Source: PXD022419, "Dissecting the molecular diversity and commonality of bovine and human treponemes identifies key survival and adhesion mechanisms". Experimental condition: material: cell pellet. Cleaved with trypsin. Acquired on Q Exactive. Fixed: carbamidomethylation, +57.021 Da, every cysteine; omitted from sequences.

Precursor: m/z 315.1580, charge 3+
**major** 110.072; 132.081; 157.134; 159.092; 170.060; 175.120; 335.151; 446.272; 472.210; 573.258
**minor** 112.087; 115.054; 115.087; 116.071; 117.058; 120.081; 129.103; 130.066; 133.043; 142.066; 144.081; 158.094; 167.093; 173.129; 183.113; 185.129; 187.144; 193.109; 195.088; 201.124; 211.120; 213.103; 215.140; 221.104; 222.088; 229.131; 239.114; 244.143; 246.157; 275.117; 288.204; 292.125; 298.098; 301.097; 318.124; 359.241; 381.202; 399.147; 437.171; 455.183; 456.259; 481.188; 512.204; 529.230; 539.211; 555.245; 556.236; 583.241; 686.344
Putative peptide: WALTHCR (near certain, 99%)
Formula: C41H62N14O10S; Monoisotopic mass: 942.4494 Da; Cleavages seen: 5 of 6; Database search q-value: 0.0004; Measured neutral mass: 942.452 Da; Order taken from the database: W1-A2
Identified fragments: {"110.072": "Imm-H", "112.087": "Imm-R-NH3", "133.043": "Imm-C(cam)", "157.134": "int. AL-CO", "158.094": "y1-NH3", "159.092": "Imm-W", "175.120": "y1", "185.129": "int. AL", "187.144": "int. LT-CO", "211.120": "int. TH-CO", "215.140": "int. LT", "221.104": "int. TH-H2O", "239.114": "int. TH", "298.098": "int. HC", "318.124": "y2-NH3", "335.151": "y2", "399.147": "int. THC", "455.183": "y3-NH3", "472.210": "y3", "555.245": "y4-H2O", "556.236": "y4-NH3", "573.258": "y4", "686.344": "y5"}